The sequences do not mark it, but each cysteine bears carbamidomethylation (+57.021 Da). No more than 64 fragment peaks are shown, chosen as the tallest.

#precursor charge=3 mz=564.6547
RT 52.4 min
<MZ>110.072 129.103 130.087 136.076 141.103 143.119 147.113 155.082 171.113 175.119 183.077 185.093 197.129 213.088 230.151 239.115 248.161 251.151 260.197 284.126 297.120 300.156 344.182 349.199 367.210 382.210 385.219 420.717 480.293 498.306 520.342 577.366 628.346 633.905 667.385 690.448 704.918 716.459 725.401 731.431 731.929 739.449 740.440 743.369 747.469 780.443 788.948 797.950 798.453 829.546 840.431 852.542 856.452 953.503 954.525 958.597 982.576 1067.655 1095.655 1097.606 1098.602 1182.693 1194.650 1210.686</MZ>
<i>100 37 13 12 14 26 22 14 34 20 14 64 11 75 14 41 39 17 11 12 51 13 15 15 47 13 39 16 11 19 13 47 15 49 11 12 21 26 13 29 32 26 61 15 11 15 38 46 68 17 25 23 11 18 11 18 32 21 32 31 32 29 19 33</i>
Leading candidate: PDATGRLEILQIHTK [99%]
Modifications: none; Mass error: +3.3 ppm; Organism: Homo sapiens; Precursor neutral mass: 1690.942 Da
Interpreted peaks: 110.072 -> Imm-H | 129.103 -> y1-H2O | 130.087 -> y1-NH3 | 147.113 -> y1 | 185.093 -> a2 | 213.088 -> b2 | 230.151 -> y2-H2O | 239.115 -> int(HT) | 248.161 -> y2 | 251.151 -> int(IH) | 284.126 -> b3 | 367.210 -> y3-H2O | 385.219 -> y3 | 420.717 -> b8^2 | 480.293 -> y4-H2O | 498.306 -> y4 | 704.918 -> y12^2 | 731.431 -> y13-H2O^2 | 731.929 -> y13-NH3^2 | 739.449 -> y6 | 740.440 -> y13^2 | 788.948 -> y14-H2O^2 | 797.950 -> y14^2 | 798.453 -> y14^2 isotope | 840.431 -> b8 | 852.542 -> y7 | 953.503 -> b9 | 1194.650 -> b11

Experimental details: Source organism: Homo sapiens. Fragmentation was done with HCD.